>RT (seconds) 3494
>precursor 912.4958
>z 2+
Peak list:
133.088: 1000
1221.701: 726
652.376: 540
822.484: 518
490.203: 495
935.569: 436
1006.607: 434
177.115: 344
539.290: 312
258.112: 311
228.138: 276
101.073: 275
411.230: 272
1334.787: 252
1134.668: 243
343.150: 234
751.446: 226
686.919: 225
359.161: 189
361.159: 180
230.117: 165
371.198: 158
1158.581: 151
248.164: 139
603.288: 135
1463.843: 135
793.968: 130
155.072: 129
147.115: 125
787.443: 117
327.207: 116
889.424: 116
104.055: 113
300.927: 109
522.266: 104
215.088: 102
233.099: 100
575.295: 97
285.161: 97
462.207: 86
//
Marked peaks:
- 101.07: Q immonium
- 104.06: M immonium
- 147.12: y(1)
- 215.09: b(2)-H2O
- 230.12: int. TQ
- 233.10: b(2)
- 248.16: y(2)
- 258.11: int. QE
- 343.15: b(3)-H2O
- 359.16: int. TQE
- 361.16: b(3)
- 371.20: int. QEL
- 411.23: y(3)
- 462.21: a(4)
- 490.20: b(4)
- 522.27: y(4)-NH3
- 539.29: y(4)
- 575.30: a(5)
- 603.29: b(5)
- 652.38: y(5)
- 751.45: y(6)
- 787.44: y(14)-H2O++
- 822.48: y(7)
- 889.42: b(8)
- 935.57: y(8)
- 1006.61: y(9)
- 1134.67: y(10)
- 1221.70: y(11)
- 1334.79: y(12)
- 1463.84: y(13)
Best candidate: MTQELSQAIAVLQYTK (confidence 99%)
Elemental formula: C80H134N20O26S
Monoisotopic mass: 1822.9499 Da
Precursor mass error: +14.9 ppm
Backbone bonds with an ion: 14 of 15
Taxon: Brochothrix thermosphacta
Precursor neutral mass: 1822.977 Da

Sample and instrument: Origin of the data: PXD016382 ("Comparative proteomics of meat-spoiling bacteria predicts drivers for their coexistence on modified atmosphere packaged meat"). Sample details: material: bacterial cells; medium: meat simulation medium; time: exponential growth phase. The protein sample was treated with trypsin for digestion. For these measurements the instrument was Q Exactive HF-X and fragmentation was done by HCD.